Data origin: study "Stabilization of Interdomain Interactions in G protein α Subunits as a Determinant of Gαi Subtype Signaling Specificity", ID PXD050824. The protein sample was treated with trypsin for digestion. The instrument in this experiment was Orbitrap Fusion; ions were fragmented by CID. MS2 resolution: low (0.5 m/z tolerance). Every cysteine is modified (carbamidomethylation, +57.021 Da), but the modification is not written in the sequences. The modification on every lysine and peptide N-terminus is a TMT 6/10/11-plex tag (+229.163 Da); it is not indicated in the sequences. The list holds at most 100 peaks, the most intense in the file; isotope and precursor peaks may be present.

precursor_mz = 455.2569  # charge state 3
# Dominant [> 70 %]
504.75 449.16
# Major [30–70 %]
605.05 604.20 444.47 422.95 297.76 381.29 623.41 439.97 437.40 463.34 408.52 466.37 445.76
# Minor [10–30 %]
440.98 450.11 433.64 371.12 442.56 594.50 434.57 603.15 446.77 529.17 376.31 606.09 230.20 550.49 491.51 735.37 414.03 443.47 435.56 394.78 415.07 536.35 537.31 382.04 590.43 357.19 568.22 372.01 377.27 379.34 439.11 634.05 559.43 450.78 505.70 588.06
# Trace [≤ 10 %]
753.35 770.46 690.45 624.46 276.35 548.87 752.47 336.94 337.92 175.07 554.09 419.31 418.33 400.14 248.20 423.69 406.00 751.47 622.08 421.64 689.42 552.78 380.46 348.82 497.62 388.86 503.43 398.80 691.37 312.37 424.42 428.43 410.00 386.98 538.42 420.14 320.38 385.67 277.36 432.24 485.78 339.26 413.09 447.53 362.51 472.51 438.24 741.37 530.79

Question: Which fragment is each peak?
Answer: 297.76 is b_3++, 376.31 is y_1, 463.34 is y_2, 466.37 is b_2, 594.50 is b_3, 623.41 is y_3, 624.46 is y_3 M+1, 741.37 is b_4, 770.46 is y_4

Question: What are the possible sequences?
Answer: VHQFCSK - probable, 90%

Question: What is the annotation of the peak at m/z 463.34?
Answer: What appears at m/z 463.34 is y_2, namely the last 2 residues (SK), charge 1+.